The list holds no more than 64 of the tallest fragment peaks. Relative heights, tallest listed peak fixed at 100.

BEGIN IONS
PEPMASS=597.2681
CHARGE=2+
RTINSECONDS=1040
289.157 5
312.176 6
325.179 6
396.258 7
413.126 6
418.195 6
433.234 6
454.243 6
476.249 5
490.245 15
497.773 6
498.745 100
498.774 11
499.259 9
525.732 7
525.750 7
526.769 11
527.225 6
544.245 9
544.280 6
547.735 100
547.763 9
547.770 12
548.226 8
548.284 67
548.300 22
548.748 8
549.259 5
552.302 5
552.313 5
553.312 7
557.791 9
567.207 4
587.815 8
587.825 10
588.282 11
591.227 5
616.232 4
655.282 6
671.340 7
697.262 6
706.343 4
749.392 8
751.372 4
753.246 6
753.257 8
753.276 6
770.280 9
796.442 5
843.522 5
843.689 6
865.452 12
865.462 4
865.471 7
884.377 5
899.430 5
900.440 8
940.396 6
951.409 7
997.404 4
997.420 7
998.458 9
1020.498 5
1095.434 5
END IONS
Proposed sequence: VPGGLQGS[+79.9663]QDR (confident)
Modifications: phosphorylation on S8; Chemical formula: C45H77N16O20P; Monoisotopic mass: 1192.5238 Da; Intensity explained: 44%; Bonds covered: 5 of 10; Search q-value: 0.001
Peak assignments: y10-H3PO4++ 498.745, y5-H3PO4+ 544.245, y10++ 547.735, prec-H3PO4++ 548.284, b6+ 552.313, y6-NH3+ 753.257, y6+ 770.280, y9-H3PO4+ 899.430, y8+ 940.396, y9+ 997.404

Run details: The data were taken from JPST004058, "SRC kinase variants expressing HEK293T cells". Sample origin: Homo sapiens. Recorded for this sample: strain: HEK293T; material: cell lysate; extract: TiO2 phosphopeptide enrichment; genotype: GFP only (control). Proteins were subjected to digestion with trypsin.